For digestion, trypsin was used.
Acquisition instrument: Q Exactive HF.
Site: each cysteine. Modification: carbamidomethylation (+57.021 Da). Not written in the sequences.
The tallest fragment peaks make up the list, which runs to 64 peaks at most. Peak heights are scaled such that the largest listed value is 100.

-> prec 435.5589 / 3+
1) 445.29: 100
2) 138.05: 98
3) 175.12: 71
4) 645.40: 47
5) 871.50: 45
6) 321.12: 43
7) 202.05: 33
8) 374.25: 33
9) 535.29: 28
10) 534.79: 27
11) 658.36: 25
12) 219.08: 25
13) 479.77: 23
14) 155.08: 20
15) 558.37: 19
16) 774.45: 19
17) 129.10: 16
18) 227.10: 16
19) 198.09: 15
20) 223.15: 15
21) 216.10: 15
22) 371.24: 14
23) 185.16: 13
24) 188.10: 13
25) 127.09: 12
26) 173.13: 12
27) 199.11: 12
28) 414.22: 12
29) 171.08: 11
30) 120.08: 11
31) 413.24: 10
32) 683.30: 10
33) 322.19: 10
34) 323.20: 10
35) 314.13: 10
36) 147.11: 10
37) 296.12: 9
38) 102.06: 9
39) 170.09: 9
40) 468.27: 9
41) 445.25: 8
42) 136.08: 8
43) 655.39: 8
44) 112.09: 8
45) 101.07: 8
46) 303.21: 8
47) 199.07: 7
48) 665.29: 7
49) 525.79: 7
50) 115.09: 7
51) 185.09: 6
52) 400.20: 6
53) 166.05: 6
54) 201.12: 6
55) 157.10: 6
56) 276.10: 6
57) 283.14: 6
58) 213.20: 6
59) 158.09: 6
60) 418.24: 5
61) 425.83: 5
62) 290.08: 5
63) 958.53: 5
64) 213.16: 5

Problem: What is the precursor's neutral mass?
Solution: The expression (m/z − 1.00728) × 3 evaluates to 1303.655 Da.

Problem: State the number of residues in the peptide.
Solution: 12 residues long.

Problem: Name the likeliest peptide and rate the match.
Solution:
  AM(+15.99)QSPESIAAKR, 0.99

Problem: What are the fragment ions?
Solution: 101.07 [imm. Q], 102.06 [imm. E], 112.09 [imm. R-NH3], 155.08 [b2-CH4SO], 157.10 [internal SP-CO], 158.09 [y1-NH3], 173.13 [internal SI-CO], 175.12 [y1], 185.09 [internal SP], 188.10 [internal QS-CO], 198.09 [internal QS-H2O], 199.11 [internal PE-CO], 201.12 [internal SI], 216.10 [internal QS], 219.08 [b2], 223.15 [y4^2], 227.10 [internal PE], 276.10 [internal M(+15.99)Q], 283.14 [b3-CH4SO], 296.12 [internal SPE-H2O], 303.21 [y2], 314.13 [internal SPE], 323.20 [y6^2], 374.25 [y3], 414.22 [prec-CH4SO^3], 445.29 [y4], 479.77 [y9^2], 534.79 [y10-H2O^2], 535.29 [y10-NH3^2], 558.37 [y5], 645.40 [y6], 683.30 [b7-CH4SO], 774.45 [y7], 871.50 [y8], 958.53 [y9]